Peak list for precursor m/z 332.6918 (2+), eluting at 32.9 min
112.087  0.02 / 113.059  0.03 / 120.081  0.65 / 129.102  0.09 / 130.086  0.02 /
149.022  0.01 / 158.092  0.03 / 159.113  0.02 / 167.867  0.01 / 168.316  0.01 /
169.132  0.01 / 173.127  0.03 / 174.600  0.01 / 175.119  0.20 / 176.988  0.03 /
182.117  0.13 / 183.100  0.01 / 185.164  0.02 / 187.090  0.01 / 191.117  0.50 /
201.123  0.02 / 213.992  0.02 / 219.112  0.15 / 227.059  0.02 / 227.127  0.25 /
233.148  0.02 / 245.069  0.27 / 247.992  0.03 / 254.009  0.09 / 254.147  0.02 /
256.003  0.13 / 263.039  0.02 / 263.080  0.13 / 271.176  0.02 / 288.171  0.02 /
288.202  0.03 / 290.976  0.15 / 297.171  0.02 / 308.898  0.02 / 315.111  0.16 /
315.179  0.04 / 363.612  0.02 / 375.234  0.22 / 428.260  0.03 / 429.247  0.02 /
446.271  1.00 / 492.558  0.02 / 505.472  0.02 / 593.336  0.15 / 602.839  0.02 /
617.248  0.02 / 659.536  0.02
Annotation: y1 +R at 175.12, y2 +L at 288.20, y3 +S at 375.23, y4 +A at 446.27, y5 +F at 593.34, y5++ at 297.17, b2 +AF at 219.11, y1-NH3 at 158.09, y2-NH3 at 271.18, y4-H2O at 428.26, y4-NH3 at 429.25, y5-H2O++ at 288.17, a2 at 191.12, internal SL-CO at 173.13, internal SL at 201.12, imm(R-NH3) at 112.09, imm(F) at 120.08
Suggested sequence: AFASLR
Reliability: very high
Error: -2.0 ppm
Cleavages seen: 5 of 5
Observed mass: 663.369 Da
Order not fixed by the main ion series: none

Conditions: The sample material stems from Homo sapiens. Fragment ions were generated by HCD.